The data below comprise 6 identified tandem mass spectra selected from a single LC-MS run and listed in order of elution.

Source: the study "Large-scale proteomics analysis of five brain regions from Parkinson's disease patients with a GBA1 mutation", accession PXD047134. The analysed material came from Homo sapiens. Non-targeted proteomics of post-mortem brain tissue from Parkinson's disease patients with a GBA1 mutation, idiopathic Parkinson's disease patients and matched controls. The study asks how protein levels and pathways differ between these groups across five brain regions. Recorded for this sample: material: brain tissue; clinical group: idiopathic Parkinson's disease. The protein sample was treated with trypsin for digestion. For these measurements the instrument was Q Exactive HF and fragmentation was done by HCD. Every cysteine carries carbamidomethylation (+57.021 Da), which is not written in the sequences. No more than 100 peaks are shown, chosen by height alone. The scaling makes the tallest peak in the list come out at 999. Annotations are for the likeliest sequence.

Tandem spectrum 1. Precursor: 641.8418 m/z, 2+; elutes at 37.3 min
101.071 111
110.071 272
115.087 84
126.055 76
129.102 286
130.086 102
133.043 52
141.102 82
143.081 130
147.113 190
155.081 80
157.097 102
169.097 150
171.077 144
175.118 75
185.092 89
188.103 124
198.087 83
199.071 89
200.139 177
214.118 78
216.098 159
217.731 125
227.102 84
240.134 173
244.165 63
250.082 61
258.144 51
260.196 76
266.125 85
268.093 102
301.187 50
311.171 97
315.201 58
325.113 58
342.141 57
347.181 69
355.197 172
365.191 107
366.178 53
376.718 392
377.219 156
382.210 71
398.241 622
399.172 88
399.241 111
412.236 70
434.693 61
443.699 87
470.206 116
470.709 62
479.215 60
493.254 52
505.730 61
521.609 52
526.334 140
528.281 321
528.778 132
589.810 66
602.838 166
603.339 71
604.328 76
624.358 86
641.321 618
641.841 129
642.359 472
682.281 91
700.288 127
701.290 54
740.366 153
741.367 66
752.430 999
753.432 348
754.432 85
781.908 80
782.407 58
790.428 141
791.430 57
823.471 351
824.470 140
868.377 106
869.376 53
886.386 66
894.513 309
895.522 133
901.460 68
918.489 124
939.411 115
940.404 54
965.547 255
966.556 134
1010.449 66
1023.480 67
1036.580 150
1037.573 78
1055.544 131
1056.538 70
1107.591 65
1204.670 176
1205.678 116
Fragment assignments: Imm-Q at 101.071 | Imm-H at 110.071 | y1-H2O at 129.102 | y1-NH3 at 130.086 | y1 at 147.113 | a2 at 200.139 | y2 at 260.196 | b3-H2O at 347.181 | b3 at 365.191 | b4 at 493.254 | y9 2+ at 528.281 | y9 2+ 13C at 528.778 | y5 at 604.328 | precursor 2+ at 641.841 | y7 at 790.428 | y7 13C at 791.430 | y8-NH3 at 901.460 | y8 at 918.489 | b9 at 1023.480 | y9 at 1055.544 | y9 13C at 1056.538
Putative peptide: NIHQSVSEQIK (0.99)
Modified residues: none
Formula: C54H91N17O19
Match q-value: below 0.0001
Protein match: Calcium/calmodulin-dependent protein kinase type 1 (CAMK1, Q14012)
Measured neutral mass: 1281.669 Da
Order taken from the database: N1-I2, S5-V6, S7-Q9
Probably co-isolated: QSSGPSSSPAAAAAPEKPGPK [z=3] - b2 at 216.098 | y2 at 244.165 | y3 at 301.187 | y4 at 398.241 | y5 at 526.334 | y7 at 752.430 | b10 at 886.386 | y11 at 1036.580 | y13 at 1204.670

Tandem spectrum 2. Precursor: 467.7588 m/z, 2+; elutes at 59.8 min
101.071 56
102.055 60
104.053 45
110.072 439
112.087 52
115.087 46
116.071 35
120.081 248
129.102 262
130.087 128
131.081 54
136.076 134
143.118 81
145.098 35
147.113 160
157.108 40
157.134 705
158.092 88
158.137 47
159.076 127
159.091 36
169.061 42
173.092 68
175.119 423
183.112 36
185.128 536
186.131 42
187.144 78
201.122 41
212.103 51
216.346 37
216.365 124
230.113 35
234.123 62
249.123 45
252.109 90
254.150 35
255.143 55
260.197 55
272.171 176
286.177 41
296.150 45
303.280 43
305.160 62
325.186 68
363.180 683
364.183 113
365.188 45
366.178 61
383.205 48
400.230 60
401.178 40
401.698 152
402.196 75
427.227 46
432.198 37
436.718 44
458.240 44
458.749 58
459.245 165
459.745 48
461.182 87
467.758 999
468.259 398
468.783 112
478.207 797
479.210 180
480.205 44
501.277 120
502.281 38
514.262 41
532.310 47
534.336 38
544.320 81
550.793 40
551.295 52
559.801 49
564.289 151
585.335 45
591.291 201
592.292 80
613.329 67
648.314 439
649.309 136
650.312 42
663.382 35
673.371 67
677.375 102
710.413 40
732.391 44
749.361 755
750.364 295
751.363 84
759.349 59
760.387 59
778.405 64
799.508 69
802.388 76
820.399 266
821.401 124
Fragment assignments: Imm-E at 102.055 | Imm-R-NH3 at 112.087 | Imm-F at 120.081 | y1-H2O at 157.108 | y1-NH3 at 158.092 | y1 at 175.119 | b4-NH3 2+ at 249.123 | y2-NH3 at 305.160 | b3 at 401.178 | precursor-H2O 2+ at 458.749 | precursor-NH3 2+ at 459.245 | precursor-NH3 2+ 13C at 459.745 | precursor 2+ at 467.758 | precursor 2+ 13C at 468.259 | b4 at 514.262 | y4 at 534.336 | a5 at 585.335 | b5 at 613.329 | y5 at 663.382 | y6 at 778.405
Putative peptide: RDELVFR (0.90)
Modified residues: none
Formula: C41H67N13O12
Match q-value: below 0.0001
Protein match: Histone deacetylase 11 (HDAC11, Q96DB2)
Measured neutral mass: 933.503 Da
Order taken from the database: none
Probably co-isolated: LATGLDGMR [z=2] - b2 at 185.128 | b3 at 286.177 | y3 at 363.180 | y4 at 478.207 | y5 at 591.291 | y6 at 648.314 | y7 at 749.361 | y8 at 820.399

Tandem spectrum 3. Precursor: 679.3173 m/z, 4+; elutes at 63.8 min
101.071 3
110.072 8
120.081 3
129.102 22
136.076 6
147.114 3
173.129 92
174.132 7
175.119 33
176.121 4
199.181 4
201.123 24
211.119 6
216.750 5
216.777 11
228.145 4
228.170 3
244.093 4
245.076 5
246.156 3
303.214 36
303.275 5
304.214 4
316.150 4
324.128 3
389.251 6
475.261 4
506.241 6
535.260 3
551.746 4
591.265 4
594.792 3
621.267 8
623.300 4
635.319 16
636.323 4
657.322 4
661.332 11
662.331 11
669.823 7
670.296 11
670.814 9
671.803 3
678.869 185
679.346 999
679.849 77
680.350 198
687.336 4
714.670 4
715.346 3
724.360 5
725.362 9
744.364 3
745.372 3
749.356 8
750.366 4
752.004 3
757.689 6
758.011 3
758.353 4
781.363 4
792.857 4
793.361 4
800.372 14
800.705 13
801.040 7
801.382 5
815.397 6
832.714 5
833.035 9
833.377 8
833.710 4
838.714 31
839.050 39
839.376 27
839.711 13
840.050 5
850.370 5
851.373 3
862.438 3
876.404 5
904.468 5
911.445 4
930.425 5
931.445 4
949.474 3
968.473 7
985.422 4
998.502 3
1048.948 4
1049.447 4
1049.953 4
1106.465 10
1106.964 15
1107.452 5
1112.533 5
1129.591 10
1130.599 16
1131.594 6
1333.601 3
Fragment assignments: Imm-H at 110.072 | Imm-F at 120.081 | a2 at 173.129 | a2 13C at 174.132 | y1 at 175.119 | y1 13C at 176.121 | b2 at 201.123 | internal EN at 244.093 | y2 at 303.214 | y2 13C at 304.214 | b3 at 316.150 | internal HDA at 324.128 | y4 at 475.261 | y11 2+ at 591.265 | y6 at 687.336 | y20 3+ at 714.670 | y7 at 744.364 | y21 3+ at 757.689 | y22 3+ at 781.363 | y23 3+ at 800.372 | y23 3+ 13C at 800.705 | y23 3+ 13C2 at 801.040 | y8 at 815.397 | y24 3+ at 838.714 | y24 3+ 13C at 839.050 | y17 2+ at 876.404 | y9 at 930.425
Putative peptide: SLDGAEFSRPASVSENHDAGPDGDKR (0.99)
Modified residues: none
Formula: C111H172N36O44
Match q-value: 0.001
Protein match: Band 4.1-like protein 1 (EPB41L1, Q9H4G0)
Measured neutral mass: 2713.240 Da
Order taken from the database: S1-L2, F7-R9, P10-E15, N16-H17, P21-D22, G23-D24

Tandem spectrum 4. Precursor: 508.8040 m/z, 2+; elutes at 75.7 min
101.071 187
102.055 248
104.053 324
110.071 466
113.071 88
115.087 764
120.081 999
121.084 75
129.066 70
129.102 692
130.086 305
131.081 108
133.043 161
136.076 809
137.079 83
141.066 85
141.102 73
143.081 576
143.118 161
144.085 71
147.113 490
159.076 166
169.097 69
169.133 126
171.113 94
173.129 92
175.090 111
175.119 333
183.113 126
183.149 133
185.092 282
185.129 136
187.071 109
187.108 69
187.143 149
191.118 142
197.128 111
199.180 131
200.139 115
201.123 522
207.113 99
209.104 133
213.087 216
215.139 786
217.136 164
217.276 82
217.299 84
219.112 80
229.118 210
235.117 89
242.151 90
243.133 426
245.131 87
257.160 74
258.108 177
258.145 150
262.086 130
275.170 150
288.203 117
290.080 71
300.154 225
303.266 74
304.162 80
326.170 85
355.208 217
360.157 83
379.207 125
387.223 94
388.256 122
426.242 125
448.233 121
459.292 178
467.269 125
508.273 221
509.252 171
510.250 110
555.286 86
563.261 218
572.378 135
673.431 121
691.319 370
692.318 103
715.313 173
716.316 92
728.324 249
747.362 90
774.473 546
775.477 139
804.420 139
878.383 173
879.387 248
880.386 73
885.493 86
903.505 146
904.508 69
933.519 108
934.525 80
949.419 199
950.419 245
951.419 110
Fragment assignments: Imm-Q at 101.071 | Imm-E at 102.055 | y1-H2O at 129.102 | y1-NH3 at 130.086 | y1 at 147.113 | a2 at 215.139 | b2 at 243.133 | y2-H2O at 257.160 | y2-NH3 at 258.145 | y2 at 275.170 | b3-H2O at 326.170 | y3 at 388.256 | y4 at 459.292 | y5 at 572.378 | y6 at 673.431 | y7 at 774.473 | y7 13C at 775.477 | y8-H2O at 885.493 | y8 at 903.505 | y8 13C at 904.508
Putative peptide: LETTLALQK (0.99)
Modified residues: none
Formula: C45H81N11O15
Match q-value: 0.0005
Protein match: Spectrin beta chain, erythrocytic (SPTB, P11277)
Measured neutral mass: 1015.593 Da
Order taken from the database: none
Probably co-isolated: AAADLMAYCEAHAK [z=3] - b2 at 143.081 | y3 at 355.208 | y4 at 426.242 | y5 at 555.286 | y7 at 878.383 | y8 at 949.419

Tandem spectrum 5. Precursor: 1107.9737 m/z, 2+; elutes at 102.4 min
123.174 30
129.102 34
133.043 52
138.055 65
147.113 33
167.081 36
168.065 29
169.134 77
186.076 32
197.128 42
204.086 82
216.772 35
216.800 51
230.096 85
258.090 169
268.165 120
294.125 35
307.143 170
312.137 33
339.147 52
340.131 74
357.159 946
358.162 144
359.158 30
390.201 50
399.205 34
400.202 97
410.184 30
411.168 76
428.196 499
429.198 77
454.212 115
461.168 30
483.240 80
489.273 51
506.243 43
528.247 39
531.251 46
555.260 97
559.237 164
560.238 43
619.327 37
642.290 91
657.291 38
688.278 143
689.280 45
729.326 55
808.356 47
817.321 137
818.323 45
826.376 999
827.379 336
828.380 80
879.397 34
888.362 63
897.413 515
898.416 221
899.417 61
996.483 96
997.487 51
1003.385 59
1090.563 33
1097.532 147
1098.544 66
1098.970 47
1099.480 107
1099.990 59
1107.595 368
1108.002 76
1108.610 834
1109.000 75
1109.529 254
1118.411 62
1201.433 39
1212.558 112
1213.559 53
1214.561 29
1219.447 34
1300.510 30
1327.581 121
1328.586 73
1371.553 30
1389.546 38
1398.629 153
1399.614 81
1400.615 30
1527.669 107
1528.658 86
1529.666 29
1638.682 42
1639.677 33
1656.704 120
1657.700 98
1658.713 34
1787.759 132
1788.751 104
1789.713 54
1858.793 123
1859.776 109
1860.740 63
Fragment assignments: y1-H2O at 129.102 | a1 at 133.043 | y1 at 147.113 | internal PV-CO at 169.134 | internal PV at 197.128 | a2 at 230.096 | b2 at 258.090 | internal PVA at 268.165 | y2 at 307.143 | b3-H2O at 339.147 | b3 at 357.159 | b3 13C at 358.162 | internal PVAM at 399.205 | a4 at 400.202 | b4-H2O at 410.184 | b4 at 428.196 | b4 13C at 429.198 | y3 at 454.212 | internal AMEE at 461.168 | internal PVAME at 528.247 | y4 at 555.260 | b5 at 559.237 | b5 13C at 560.238 | y5 at 642.290 | internal PVAMEE at 657.291 | b6 at 688.278 | b6 13C at 689.280 | y6 at 729.326 | b7 at 817.321 | b7 13C at 818.323 | y7 at 826.376 | y7 13C at 827.379 | y7 13C2 at 828.380 | y8-H2O at 879.397 | b8 at 888.362 | y8 at 897.413 | y8 13C at 898.416 | y8 13C2 at 899.417 | y9 at 996.483 | y9 13C at 997.487 | b9 at 1003.385 | y10 at 1097.532 | y10 13C at 1098.544 | precursor-H2O 2+ at 1098.970 | precursor-H2O 2+ 13C at 1099.480 | precursor-H2O 2+ 13C2 at 1099.990 | b10 at 1118.411 | y11 at 1212.558 | y11 13C at 1213.559 | y11 13C2 at 1214.561 | b12-H2O at 1300.510 | y12 at 1327.581 | y12 13C at 1328.586 | b13-H2O at 1371.553 | y13 at 1398.629 | y14 at 1527.669 | y15-H2O at 1638.682 | y15-H2O 13C at 1639.677 | y15 at 1656.704 | y15 13C at 1657.700 | y15 13C2 at 1658.713 | y16 at 1787.759 | y16 13C at 1788.751 | y17 at 1858.793
Putative peptide: CPVAMEEADDTVAPSSTFCK (0.99)
Modified residues: only the fixed ones
Formula: C91H143N23O35S3
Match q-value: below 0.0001
Protein match: Beta-arrestin-1 (ARRB1, P49407)
Measured neutral mass: 2213.933 Da
Order taken from the database: C1-P2

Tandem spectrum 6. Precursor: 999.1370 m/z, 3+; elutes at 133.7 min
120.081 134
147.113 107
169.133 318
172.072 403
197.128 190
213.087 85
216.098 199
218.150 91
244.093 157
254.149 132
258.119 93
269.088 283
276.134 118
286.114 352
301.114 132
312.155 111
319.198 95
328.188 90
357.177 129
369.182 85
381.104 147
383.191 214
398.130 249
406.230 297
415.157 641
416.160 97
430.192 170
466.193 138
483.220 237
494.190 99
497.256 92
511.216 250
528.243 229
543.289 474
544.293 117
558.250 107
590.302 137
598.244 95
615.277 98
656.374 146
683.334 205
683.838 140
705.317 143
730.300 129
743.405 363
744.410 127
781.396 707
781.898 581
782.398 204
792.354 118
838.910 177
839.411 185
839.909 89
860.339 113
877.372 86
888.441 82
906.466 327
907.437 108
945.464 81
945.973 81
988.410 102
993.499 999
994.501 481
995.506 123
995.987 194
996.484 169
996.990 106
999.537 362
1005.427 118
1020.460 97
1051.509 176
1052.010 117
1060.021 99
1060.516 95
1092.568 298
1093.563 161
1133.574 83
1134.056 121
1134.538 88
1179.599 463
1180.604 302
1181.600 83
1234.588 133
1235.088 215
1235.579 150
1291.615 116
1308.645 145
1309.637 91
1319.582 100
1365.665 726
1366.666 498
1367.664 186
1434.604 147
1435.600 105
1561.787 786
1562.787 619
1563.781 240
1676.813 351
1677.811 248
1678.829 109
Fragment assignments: Imm-F at 120.081 | y1 at 147.113 | internal PV-CO at 169.133 | b2 at 172.072 | internal PV at 197.128 | internal DP at 213.087 | internal TN at 216.098 | y2 at 218.150 | internal NE at 244.093 | internal PVG at 254.149 | a3 at 258.119 | b3-NH3 at 269.088 | internal FQ at 276.134 | b3 at 286.114 | internal GNE at 301.114 | internal VDP at 312.155 | y3 at 319.198 | internal NEL at 357.177 | internal PVGE at 383.191 | b4-NH3 at 398.130 | y4 at 406.230 | b4 at 415.157 | b4 13C at 416.160 | internal TNVD at 430.192 | y9 2+ at 497.256 | b5-NH3 at 511.216 | b5 at 528.243 | y5 at 543.289 | y5 13C at 544.293 | y11 2+ at 590.302 | b6-NH3 at 598.244 | b6 at 615.277 | y6 at 656.374 | y13 2+ at 683.334 | y13 2+ 13C at 683.838 | b7 at 730.300 | y7 at 743.405 | y7 13C at 744.410 | y15 2+ at 781.396 | y15 2+ 13C at 781.898 | y15 2+ 13C2 at 782.398 | y16 2+ at 838.910 | y16 2+ 13C at 839.411 | y16 2+ 13C2 at 839.909 | b8-NH3 at 860.339 | b8 at 877.372 | y17 2+ at 888.441 | y8 at 906.466 | y18 2+ at 945.464 | y18 2+ 13C at 945.973 | b9-NH3 at 988.410 | y9 at 993.499 | y9 13C at 994.501 | y9 13C2 at 995.506 | y19 2+ at 995.987 | y19 2+ 13C at 996.484 | y19 2+ 13C2 at 996.990 | b9 at 1005.427 | y20-NH3 2+ at 1051.509 | y20-NH3 2+ 13C at 1052.010 | y20 2+ at 1060.021 | y20 2+ 13C at 1060.516 | y10 at 1092.568 | y10 13C at 1093.563 | y11 at 1179.599 | y11 13C at 1180.604 | y11 13C2 at 1181.600 | y23 2+ at 1234.588 | y23 2+ 13C at 1235.088 | y23 2+ 13C2 at 1235.579 | y12-NH3 at 1291.615 | y12 at 1308.645 | y12 13C at 1309.637 | b12 at 1319.582 | y13 at 1365.665 | y13 13C at 1366.666 | y13 13C2 at 1367.664 | b13 at 1434.604 | b13 13C at 1435.600 | y15 at 1561.787 | y15 13C at 1562.787 | y15 13C2 at 1563.781 | y16 at 1676.813 | y16 13C at 1677.811
Putative peptide: NGNELSDFQTNVDPVGESVSYSIHSTAK (0.99)
Modified residues: none
Formula: C127H195N35O49
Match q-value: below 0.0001
Protein match: Tyrosine-protein phosphatase non-receptor type substrate 1 (SIRPA, P78324)
Measured neutral mass: 2994.389 Da
Order taken from the database: N1-G2, P14-V15